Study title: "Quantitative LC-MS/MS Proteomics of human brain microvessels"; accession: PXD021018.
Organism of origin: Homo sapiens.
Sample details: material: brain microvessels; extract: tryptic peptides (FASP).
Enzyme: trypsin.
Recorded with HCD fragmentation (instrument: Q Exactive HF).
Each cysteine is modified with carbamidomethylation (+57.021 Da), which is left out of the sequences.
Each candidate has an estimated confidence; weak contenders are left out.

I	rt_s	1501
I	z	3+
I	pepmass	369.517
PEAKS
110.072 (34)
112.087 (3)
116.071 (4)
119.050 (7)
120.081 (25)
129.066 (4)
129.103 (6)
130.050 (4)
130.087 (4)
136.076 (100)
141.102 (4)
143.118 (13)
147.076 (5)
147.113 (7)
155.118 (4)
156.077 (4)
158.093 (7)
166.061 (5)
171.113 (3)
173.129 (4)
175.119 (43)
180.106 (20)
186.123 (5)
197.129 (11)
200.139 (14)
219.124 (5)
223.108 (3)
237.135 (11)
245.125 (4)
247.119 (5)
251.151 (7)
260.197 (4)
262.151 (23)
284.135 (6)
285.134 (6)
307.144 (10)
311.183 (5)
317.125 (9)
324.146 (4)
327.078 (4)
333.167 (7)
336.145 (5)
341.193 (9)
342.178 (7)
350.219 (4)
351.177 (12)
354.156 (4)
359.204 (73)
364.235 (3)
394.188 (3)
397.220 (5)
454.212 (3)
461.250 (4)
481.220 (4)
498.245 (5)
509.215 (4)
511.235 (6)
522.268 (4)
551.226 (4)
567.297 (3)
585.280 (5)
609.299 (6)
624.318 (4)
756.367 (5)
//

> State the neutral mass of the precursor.
Applying (m/z − 1.00728) × 3 yields 1105.529 Da.

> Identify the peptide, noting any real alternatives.
NVHFSYPSR (99%)

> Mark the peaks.
imm. H 110.07, imm. R-NH3 112.09, imm. F 120.08, imm. Y 136.08, y1-NH3 158.09, y1 175.12, y3²⁺ 180.11, a2 186.12, int. VH 237.14, y2-NH3 245.13, y2 262.15, b5-H2O²⁺ 284.14, int. HF 285.13, b3-H2O 333.17, y3-H2O 341.19, y3-NH3 342.18, b3 351.18, y3 359.20, b4-NH3 481.22, b4 498.25, y4 522.27, b5 585.28, y5 609.30, y6 756.37

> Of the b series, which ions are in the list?
b3, b4 and b5.